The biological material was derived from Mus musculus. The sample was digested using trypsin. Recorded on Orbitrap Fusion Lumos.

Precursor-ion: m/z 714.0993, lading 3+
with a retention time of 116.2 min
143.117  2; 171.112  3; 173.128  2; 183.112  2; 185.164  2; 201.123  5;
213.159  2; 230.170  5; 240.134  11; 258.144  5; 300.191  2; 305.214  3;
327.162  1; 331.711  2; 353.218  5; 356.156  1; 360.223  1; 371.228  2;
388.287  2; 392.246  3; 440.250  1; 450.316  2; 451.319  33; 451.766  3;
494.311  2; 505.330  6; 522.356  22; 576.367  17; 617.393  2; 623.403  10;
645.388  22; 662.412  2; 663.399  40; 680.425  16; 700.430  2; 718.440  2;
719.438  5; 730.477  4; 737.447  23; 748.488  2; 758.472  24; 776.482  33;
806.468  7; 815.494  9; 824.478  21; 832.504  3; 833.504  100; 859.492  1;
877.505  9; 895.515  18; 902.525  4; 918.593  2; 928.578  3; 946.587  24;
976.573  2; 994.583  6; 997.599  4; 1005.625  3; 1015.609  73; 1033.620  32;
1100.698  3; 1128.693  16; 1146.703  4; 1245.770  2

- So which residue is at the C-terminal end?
  It is lysine (K).

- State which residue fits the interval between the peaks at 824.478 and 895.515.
  Observed 71.037, residue mass 71.037, matched to alanine (A).

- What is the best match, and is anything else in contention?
  * (+304.21)-SLASLGLSLVASGGTAK(+304.21) (prob. 99%)

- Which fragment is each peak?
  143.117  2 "int. LG-CO"; 171.112  3 "int. LG"; 173.128  2 "int. SL-CO"; 183.112  2 "int. SL-H2O"; 185.164  2 "int. LV-CO"; 201.123  5 "int. SL";
213.159  2 "int. LV"; 230.170  5 "unknown"; 240.134  11 "int. SLG-H2O"; 258.144  5 "int. SLG"; 300.191  2 "int. SLV"; 305.214  3 "whole tag";
327.162  1 "unknown"; 331.711  2 "y4-H2O^2"; 353.218  5 "unknown"; 356.156  1 "unknown"; 360.223  1 "y5-H2O^2"; 371.228  2 "int. SLGL";
388.287  2 "unknown"; 392.246  3 "b1"; 440.250  1 "unknown"; 450.316  2 "unknown"; 451.319  33 "y1"; 451.766  3 "unknown";
494.311  2 "unknown"; 505.330  6 "b2"; 522.356  22 "y2"; 576.367  17 "b3"; 617.393  2 "unknown"; 623.403  10 "y3";
645.388  22 "b4-H2O"; 662.412  2 "y4-H2O"; 663.399  40 "b4"; 680.425  16 "y4"; 700.430  2 "unknown"; 718.440  2 "unknown";
719.438  5 "y5-H2O"; 730.477  4 "unknown"; 737.447  23 "y5"; 748.488  2 "a5"; 758.472  24 "b5-H2O"; 776.482  33 "b5";
806.468  7 "y6-H2O"; 815.494  9 "b6-H2O"; 824.478  21 "y6"; 832.504  3 "unknown"; 833.504  100 "b6"; 859.492  1 "unknown";
877.505  9 "y7-H2O"; 895.515  18 "y7"; 902.525  4 "unknown"; 918.593  2 "a7"; 928.578  3 "b7-H2O"; 946.587  24 "b7";
976.573  2 "y8-H2O"; 994.583  6 "y8"; 997.599  4 "unknown"; 1005.625  3 "a8"; 1015.609  73 "b8-H2O"; 1033.620  32 "b8";
1100.698  3 "unknown"; 1128.693  16 "b9-H2O"; 1146.703  4 "b9"; 1245.770  2 "b10"

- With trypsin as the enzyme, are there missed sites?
  There are none.

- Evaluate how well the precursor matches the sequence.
  Theory gives m/z 714.0993; the error is then 0.0 ppm.

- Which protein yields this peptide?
  Bifunctional purine biosynthesis protein ATIC (Atic, Q9CWJ9), residues 23 to 39.

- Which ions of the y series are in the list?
  y1, y2, y3, y4, y5, y6, y7 and y8.